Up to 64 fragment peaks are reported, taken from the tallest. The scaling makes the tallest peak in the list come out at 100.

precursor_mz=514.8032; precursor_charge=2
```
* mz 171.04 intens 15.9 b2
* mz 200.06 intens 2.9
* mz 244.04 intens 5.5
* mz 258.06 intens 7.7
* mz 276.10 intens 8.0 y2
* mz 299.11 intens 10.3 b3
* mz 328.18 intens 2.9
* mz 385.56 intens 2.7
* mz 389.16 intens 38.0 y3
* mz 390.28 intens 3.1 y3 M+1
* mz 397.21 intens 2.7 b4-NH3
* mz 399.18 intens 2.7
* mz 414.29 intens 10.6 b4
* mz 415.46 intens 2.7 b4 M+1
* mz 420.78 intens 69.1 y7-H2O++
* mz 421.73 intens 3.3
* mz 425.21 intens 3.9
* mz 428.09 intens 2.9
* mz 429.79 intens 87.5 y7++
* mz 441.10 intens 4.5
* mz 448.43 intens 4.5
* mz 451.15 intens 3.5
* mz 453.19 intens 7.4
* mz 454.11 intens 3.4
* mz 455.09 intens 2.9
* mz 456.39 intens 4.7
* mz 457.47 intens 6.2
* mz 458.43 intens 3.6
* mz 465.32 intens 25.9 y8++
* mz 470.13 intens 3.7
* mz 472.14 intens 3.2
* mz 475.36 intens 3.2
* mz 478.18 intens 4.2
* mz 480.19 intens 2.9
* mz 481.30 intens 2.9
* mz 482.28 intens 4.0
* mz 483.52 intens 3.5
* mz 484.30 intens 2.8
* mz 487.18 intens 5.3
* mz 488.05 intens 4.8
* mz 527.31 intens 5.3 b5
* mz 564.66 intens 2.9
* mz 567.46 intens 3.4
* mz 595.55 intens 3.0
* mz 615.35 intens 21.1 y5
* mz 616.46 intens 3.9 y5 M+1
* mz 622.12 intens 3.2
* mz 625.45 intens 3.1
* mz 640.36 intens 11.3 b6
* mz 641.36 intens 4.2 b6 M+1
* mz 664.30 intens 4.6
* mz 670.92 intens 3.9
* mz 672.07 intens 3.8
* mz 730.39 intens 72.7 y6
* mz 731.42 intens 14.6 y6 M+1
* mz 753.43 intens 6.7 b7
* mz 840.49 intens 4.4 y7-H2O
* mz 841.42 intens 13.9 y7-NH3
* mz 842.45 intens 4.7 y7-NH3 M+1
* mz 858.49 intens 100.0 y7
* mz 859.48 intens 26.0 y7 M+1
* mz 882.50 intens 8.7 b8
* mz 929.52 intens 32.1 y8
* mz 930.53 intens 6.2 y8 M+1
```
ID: VAQDLILEK (prob. 0.99)
PTMs: none | Theoretical neutral mass: 1027.5914 Da | Intensity explained: 81% | Bond coverage: 8 of 8 | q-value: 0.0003 | From protein: Pseudouridine synthase (rluD, Q600J8) | Observed mass: 1027.592 Da

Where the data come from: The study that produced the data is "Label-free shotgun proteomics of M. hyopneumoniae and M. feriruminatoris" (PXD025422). The study's record names Mesomycoplasma hyopneumoniae 232 and Mycoplasma feriruminatoris. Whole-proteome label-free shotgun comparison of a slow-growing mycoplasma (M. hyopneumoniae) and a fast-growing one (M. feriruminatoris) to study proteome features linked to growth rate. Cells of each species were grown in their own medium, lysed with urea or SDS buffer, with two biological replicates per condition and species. Experimental condition: strain: 232; material: cells; medium: Hayflick medium without glucose with 0.5% sodium pyruvate; time: 48 h growth. Digested with trypsin. Fragmentation: CID; instrument: LTQ Orbitrap Velos. MS2 resolution: low (0.5 m/z tolerance).